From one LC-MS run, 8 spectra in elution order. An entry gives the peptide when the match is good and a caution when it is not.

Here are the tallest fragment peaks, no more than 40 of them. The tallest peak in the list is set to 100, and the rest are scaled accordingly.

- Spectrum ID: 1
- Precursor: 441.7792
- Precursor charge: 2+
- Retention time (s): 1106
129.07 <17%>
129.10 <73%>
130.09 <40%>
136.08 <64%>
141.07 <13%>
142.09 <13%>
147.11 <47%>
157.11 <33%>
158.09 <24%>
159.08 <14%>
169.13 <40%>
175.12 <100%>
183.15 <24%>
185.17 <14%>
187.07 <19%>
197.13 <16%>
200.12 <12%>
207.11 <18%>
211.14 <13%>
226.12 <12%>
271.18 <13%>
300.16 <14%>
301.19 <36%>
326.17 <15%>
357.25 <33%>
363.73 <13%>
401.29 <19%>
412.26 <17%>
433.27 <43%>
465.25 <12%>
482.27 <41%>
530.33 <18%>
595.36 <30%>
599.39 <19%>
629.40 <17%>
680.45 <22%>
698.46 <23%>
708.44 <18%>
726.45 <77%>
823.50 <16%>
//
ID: no reliable match

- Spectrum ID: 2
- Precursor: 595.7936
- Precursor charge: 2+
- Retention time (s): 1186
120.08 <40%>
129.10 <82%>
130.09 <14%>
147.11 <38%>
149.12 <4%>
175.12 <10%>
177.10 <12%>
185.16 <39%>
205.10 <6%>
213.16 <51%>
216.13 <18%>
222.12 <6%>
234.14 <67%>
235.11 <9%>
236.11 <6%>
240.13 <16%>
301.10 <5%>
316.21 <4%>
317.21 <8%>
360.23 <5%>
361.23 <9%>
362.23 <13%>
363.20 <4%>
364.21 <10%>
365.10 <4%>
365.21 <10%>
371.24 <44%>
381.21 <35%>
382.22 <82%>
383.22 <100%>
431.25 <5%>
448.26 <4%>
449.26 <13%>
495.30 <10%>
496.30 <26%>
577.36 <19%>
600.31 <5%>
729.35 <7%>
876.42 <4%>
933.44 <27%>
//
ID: EKGFENDPVR, probability 95%
Residues the ladder does not order: E1-K2, N6-D7, P8-V9
Identified fragments: 120.08 imm(F); 175.12 y1; 240.13 b2-H2O; 371.24 y3; 600.31 y5; 729.35 y6; 876.42 y7; 933.44 y8

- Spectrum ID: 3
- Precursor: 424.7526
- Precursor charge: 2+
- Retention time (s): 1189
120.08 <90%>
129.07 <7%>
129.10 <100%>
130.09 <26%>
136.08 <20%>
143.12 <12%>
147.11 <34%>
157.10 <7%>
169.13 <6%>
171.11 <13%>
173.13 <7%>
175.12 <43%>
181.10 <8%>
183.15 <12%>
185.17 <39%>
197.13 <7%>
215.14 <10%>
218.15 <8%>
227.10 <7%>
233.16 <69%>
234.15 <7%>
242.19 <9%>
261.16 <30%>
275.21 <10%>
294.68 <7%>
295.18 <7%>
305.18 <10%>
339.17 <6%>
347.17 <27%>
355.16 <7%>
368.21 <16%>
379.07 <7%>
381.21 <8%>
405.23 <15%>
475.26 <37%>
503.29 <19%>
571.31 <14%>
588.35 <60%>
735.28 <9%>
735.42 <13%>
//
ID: LFLKGDR, probability 85%
Residues the ladder does not order: G5-D6
Identified fragments: 120.08 imm(F); 175.12 y1; 233.16 a2; 242.19 int LK; 261.16 b2; 294.68 y5 2+; 347.17 y3; 368.21 y6 2+; 475.26 y4; 588.35 y5; 735.42 y6

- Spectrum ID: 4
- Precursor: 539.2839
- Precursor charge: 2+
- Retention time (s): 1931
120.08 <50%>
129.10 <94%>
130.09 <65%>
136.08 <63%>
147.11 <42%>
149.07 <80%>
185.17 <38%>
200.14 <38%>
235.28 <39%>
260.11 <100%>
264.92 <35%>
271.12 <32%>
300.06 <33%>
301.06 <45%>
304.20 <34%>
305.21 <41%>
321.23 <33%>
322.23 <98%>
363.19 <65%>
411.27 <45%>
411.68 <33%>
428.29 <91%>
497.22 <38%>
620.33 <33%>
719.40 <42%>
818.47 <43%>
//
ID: MQVVASVSEK, probability 95%
Residues the ladder does not order: M1-Q2, A5-V7, S8-E9
Identified fragments: 129.10 y1-H2O; 130.09 y1-NH3; 147.11 y1; 260.11 b2; 363.19 y3; 620.33 y6; 719.40 y7; 818.47 y8

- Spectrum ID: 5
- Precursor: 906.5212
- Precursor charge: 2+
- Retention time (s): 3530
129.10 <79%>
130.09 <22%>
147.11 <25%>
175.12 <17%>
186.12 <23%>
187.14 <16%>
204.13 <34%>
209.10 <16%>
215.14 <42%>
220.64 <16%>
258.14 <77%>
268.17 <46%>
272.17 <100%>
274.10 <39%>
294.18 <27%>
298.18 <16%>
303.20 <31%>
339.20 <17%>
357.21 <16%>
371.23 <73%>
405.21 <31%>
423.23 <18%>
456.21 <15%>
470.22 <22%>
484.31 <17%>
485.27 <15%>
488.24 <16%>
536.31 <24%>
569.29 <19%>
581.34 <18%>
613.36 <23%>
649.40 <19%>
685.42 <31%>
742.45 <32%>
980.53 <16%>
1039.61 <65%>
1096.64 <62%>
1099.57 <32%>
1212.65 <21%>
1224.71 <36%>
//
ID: not identified

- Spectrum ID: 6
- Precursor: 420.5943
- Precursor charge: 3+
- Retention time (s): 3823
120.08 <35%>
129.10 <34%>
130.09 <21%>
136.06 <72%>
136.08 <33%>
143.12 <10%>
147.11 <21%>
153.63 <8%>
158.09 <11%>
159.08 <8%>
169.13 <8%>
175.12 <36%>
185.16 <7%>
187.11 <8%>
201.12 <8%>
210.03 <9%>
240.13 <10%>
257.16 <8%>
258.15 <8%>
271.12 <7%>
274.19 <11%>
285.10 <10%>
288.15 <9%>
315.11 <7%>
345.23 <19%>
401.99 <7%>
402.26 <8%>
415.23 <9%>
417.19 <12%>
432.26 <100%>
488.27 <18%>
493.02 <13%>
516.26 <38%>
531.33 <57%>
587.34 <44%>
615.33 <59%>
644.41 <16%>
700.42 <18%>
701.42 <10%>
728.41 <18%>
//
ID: SLSLSLVSKGIR, probability 45%
Identified fragments: 158.09 y1-NH3; 175.12 y1; 201.12 b2; 288.15 b3; 345.23 y3; 488.27 b5; 700.42 b7

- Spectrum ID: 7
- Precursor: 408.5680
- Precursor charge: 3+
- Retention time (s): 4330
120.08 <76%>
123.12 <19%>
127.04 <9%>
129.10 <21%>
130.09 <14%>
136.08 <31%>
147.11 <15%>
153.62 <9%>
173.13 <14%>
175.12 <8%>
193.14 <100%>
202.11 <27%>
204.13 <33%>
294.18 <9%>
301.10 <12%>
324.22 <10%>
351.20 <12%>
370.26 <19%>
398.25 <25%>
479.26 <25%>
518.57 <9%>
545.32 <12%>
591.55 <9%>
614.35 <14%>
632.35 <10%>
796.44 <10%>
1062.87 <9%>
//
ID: RAAVFSIGAFGK, probability 99%
Residues the ladder does not order: R1-V4, G8-A9
Identified fragments: 120.08 imm(F); 129.10 y1-H2O; 130.09 y1-NH3; 147.11 y1; 204.13 y2; 351.20 y3; 370.26 a4; 398.25 b4; 479.26 y5; 545.32 b5; 632.35 b6

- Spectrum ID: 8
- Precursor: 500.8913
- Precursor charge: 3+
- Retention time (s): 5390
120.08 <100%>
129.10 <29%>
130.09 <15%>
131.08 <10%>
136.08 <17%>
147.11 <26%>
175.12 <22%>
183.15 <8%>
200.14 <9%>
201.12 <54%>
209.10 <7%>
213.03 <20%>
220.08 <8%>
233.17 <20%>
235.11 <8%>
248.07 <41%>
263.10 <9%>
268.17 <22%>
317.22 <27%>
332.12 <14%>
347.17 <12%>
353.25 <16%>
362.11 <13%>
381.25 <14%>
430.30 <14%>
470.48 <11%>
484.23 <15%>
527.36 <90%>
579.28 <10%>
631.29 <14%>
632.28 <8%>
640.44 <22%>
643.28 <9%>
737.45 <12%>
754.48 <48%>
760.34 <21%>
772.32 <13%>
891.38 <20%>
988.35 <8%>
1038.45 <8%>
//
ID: IFDSFMEFHGDR, probability 99%
Residues the ladder does not order: I1-S4, G10-D11
Identified fragments: 120.08 imm(F); 175.12 y1; 233.17 a2; 347.17 y3; 484.23 y4; 631.29 y5; 760.34 y6; 891.38 y7; 1038.45 y8

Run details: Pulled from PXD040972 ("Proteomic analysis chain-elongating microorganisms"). A chain-elongating enrichment culture dominated by Clostridium kluyveri was grown in batch bioreactors with ethanol as the only substrate (or with added acetate or butyrate) to test whether the catabolic stoichiometry shifts, for example to direct ethanol-to-hexanoate conversion. Whole-cell shotgun proteomics compared biomass from the inoculum with samples taken at the start of later metabolic phases of the ethanol-only batch, each injected in technical replicate. The sample: organism: Clostridium kluyveri-dominated enrichment culture; material: cell pellet; medium: mineral medium. The sample was digested using trypsin. Peptides were fragmented with HCD and the spectra were recorded on Q Exactive.